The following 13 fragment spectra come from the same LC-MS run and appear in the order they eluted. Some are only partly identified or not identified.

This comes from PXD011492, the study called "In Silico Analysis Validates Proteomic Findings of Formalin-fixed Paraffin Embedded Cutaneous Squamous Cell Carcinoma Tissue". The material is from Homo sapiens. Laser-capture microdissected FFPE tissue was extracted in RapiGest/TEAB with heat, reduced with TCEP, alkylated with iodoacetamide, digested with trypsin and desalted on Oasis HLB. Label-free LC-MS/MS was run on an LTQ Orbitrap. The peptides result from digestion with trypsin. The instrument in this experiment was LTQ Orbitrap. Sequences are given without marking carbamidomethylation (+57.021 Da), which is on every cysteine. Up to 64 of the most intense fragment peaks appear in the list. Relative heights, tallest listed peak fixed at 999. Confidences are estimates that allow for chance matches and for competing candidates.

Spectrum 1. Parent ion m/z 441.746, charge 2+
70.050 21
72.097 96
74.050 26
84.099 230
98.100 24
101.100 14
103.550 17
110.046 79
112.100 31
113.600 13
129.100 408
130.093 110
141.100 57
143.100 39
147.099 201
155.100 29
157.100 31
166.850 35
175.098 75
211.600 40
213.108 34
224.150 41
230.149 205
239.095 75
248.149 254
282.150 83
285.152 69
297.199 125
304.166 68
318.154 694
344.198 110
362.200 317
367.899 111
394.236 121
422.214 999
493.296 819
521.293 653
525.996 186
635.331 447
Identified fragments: 362.20 y3 | 521.29 b4 | 635.33 b5 | 230.15 y2-H2O | 344.20 y3-H2O | 394.24 a3 | 493.30 a4
Assignment: RQHVNTK
Match confidence: 45%

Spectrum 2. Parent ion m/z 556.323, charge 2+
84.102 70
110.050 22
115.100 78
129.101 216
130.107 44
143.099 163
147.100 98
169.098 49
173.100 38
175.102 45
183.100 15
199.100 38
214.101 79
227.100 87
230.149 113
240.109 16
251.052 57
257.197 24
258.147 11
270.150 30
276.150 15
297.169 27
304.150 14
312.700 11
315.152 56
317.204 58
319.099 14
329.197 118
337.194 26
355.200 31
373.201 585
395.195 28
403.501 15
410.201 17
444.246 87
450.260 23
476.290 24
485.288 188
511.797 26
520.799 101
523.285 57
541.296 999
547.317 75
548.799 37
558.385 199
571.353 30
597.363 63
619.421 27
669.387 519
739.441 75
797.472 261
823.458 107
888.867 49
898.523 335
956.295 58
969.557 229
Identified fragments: 276.15 y2 | 373.20 y3 | 444.25 y4 | 541.30 y5 | 669.39 y6 | 797.47 y7 | 898.52 y8 | 969.56 y9 | 485.29 y9++ | 520.80 y10++ | 571.35 b6 | 739.44 b8 | 129.10 y1-H2O | 258.15 y2-H2O | 355.20 y3-H2O | 523.29 y5-H2O | 476.29 y9-H2O++ | 511.80 y10-H2O++ | 547.32 parent-H2O++ | 227.10 int. PE | 230.15 int. TK
Assignment: AAATKKPAPEK
Match confidence: 99%

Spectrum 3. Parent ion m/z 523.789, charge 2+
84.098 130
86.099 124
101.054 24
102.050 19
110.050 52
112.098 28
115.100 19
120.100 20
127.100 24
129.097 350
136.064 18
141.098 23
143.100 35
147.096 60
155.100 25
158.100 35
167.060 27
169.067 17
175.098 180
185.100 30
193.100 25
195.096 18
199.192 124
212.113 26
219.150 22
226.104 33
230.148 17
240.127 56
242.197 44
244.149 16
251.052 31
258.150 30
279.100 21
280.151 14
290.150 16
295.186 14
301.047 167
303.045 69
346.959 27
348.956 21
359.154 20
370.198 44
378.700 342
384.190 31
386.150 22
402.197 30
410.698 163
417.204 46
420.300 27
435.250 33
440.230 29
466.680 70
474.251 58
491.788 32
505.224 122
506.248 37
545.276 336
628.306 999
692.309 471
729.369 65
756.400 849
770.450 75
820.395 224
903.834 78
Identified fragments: 545.28 y4 | 692.31 y5 | 820.40 y6 | 402.20 y6-NH3++ | 86.10 Imm-L/I
Assignment: LLKM[+15.9949]QNQR
Match confidence: 30%

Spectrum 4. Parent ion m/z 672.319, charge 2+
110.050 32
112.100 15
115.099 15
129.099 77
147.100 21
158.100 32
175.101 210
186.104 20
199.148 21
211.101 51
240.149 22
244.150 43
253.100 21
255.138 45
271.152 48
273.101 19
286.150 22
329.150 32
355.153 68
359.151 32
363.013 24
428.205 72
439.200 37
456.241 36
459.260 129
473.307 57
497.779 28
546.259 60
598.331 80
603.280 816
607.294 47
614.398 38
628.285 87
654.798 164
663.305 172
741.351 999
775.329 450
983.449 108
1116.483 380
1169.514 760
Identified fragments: 546.26 y6 | 603.28 y7 | 775.33 y9 | 1116.48 y13 | 741.35 b8 | 428.21 b10++ | 983.45 b12 | 1169.51 b14 | 628.29 y14-NH3++ | 439.20 b5-NH3 | 663.31 parent-H2O++
Assignment: ARGGNIGDGGGAADR
Match confidence: 99%

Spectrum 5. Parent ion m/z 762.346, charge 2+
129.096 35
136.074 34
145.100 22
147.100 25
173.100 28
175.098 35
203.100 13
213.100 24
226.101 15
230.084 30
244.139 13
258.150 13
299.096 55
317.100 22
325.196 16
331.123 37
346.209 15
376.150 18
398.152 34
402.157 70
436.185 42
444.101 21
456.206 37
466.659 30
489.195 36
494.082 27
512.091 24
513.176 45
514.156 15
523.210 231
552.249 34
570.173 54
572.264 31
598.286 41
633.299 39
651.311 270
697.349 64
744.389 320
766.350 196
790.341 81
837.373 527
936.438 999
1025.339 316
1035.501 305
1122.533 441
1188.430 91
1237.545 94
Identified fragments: 436.19 y3 | 523.21 y4 | 651.31 y5 | 766.35 y6 | 837.37 y7 | 936.44 y8 | 1035.50 y9 | 1122.53 y10 | 1237.55 y11 | 402.16 b4 | 489.20 b5 | 258.15 y2-H2O | 633.30 y5-H2O | 145.10 a2 | 331.12 int. TND
Assignment: ATNDSVVADKSCEK
Match confidence: 99%

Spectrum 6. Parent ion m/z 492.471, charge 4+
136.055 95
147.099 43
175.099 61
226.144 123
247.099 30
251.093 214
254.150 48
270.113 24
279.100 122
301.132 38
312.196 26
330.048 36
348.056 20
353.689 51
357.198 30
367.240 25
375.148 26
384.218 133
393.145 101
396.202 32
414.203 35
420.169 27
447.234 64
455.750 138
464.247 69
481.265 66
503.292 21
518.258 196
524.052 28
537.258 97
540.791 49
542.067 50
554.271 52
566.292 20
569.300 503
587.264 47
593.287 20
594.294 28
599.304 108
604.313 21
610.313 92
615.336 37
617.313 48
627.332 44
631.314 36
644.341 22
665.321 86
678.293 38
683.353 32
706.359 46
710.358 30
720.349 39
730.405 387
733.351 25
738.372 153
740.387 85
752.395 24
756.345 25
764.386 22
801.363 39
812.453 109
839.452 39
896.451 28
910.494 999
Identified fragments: none
Assignment: no confident match

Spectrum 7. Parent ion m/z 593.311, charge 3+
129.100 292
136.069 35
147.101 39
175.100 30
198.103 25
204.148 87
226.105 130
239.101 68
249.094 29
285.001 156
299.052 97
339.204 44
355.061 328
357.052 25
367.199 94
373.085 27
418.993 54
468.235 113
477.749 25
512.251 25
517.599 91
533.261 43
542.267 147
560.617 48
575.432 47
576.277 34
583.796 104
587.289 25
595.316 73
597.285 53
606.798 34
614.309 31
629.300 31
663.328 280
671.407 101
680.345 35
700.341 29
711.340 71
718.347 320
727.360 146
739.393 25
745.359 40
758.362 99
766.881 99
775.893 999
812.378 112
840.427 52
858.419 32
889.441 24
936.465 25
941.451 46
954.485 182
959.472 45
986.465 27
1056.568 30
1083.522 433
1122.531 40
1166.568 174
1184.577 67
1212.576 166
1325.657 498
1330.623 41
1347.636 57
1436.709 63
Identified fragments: 1083.52 y9 | 542.27 y9++ | 1212.58 y10 | 606.80 y10++ | 1325.66 y11 | 663.33 y11++ | 129.10 y1-H2O | 533.26 y9-H2O++
Assignment: LEPIIEDAVEHEQKK
Match confidence: 60%

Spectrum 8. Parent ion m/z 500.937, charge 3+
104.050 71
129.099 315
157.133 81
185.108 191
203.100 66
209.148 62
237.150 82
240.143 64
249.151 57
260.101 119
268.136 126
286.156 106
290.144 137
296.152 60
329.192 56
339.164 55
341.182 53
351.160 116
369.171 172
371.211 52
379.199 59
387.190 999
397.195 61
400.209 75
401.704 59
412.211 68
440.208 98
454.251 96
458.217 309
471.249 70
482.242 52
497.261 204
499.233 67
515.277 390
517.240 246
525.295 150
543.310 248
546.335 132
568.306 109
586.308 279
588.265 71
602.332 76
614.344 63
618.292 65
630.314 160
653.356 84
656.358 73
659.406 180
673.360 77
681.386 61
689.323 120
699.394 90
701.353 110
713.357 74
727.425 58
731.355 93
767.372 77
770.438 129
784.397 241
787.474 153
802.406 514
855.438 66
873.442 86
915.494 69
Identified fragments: 602.33 y5 | 731.36 y6 | 802.41 y7 | 401.70 y7++ | 873.44 y8 | 770.44 b8 | 713.36 y6-H2O | 784.40 y7-H2O | 855.44 y8-H2O
Assignment: SVARTIAAELAENR
Match confidence: 55%

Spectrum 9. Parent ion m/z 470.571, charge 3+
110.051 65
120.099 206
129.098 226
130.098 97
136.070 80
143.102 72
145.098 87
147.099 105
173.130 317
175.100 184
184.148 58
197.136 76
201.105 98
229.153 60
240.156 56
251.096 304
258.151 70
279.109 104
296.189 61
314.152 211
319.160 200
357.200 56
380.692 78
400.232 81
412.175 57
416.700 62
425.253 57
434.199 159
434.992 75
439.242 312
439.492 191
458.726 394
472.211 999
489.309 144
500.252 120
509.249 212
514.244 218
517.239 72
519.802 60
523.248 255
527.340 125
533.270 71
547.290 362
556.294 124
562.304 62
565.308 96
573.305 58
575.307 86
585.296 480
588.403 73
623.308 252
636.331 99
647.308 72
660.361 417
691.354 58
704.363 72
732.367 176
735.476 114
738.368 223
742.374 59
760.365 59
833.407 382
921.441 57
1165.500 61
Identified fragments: none
Assignment: unknown

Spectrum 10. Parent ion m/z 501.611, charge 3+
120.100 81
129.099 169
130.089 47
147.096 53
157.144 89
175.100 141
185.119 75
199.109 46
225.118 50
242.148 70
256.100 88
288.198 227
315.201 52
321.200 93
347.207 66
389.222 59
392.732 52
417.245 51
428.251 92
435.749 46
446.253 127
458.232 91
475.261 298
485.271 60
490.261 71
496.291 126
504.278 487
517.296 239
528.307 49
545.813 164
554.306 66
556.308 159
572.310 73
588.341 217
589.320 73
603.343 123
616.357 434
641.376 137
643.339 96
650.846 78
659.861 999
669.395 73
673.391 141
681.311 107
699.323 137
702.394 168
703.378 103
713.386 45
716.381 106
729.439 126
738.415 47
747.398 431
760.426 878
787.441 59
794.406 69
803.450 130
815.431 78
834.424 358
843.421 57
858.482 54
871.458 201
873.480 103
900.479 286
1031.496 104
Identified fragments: 288.20 y2 | 417.25 y3 | 504.28 y4 | 603.34 y5 | 747.40 y7 | 834.42 y8 | 659.86 y12++ | 716.38 y13++ | 428.25 b4 | 556.31 b5 | 669.40 b6 | 900.48 b9 | 643.34 y6-NH3 | 650.85 y12-H2O++ | 738.42 b7-H2O
Assignment: ALSRQLSSGVSEIR
Match confidence: 99%

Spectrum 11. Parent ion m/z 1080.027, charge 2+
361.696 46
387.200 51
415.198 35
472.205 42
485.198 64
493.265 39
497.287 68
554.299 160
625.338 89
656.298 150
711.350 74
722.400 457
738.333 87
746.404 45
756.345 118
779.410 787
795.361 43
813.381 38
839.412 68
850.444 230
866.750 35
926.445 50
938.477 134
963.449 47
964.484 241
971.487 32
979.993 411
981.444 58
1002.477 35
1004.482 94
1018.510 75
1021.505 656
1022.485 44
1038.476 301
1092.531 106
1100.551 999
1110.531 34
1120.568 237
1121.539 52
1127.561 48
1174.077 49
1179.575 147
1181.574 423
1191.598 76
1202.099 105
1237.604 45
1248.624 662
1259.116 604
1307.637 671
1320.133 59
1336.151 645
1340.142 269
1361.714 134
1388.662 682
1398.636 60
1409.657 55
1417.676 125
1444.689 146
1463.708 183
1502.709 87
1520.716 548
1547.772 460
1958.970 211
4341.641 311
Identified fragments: none
Assignment: no confident match

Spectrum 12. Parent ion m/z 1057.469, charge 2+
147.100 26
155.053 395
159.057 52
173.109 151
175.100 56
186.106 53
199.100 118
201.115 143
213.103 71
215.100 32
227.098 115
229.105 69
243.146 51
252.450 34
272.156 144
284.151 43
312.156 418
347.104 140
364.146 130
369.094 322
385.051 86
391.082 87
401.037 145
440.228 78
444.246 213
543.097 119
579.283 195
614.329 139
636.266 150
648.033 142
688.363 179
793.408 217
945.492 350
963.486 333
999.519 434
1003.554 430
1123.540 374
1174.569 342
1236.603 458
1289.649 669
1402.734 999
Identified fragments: none
Assignment: unknown

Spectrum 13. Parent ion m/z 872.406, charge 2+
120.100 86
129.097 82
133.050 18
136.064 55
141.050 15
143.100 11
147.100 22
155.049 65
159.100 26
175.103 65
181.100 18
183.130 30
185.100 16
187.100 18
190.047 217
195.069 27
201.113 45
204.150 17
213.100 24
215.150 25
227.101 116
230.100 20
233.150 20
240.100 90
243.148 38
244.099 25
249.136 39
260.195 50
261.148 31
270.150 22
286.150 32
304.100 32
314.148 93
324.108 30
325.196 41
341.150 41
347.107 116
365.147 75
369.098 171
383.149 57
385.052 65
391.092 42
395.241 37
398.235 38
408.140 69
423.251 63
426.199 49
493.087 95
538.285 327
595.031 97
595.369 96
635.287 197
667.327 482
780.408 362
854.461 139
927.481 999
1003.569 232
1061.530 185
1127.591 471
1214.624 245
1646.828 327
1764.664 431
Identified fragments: 260.20 y2 | 538.29 y4 | 667.33 y5 | 780.41 y6 | 927.48 y7 | 1127.59 y9 | 1214.62 y10 | 227.10 int. PE | 408.14 int. EDY
Assignment: [+42.0106]-M[+15.9949]NPESSIFIEDYLK
Match confidence: 99%